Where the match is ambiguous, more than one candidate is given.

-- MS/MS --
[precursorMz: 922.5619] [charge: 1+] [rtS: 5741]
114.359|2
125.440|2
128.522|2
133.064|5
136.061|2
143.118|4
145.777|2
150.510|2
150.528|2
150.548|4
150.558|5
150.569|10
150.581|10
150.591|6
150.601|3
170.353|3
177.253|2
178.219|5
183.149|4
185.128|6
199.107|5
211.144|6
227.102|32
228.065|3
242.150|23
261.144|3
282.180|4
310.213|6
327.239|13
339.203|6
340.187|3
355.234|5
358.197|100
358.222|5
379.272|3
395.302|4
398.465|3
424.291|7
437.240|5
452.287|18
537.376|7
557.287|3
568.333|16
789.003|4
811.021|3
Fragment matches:
358.197	y3
227.102	internal PE
242.150	b3
452.287	b5
568.333	y5
327.239	a4
424.291	a5
211.144	internal IP
185.128	b2
199.107	internal PE-CO
355.234	b4
437.240	internal PLPE
183.149	internal IP-CO
261.144	y2
340.187	y3-H2O
Interpretation: ALGIPLPEI (prob. 0.50) or ALGIPLPEL (prob. 0.50)
Leucine and isoleucine cannot be told apart here.

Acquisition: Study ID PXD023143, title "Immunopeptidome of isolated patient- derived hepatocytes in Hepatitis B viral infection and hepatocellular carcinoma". The sample was sourced from Homo sapiens. Sample details: extract: HLA-I bound peptides (immunoprecipitation). The spectra come from peptides that were not subjected to protease digestion. Data were collected with HCD fragmentation on Orbitrap Fusion Lumos.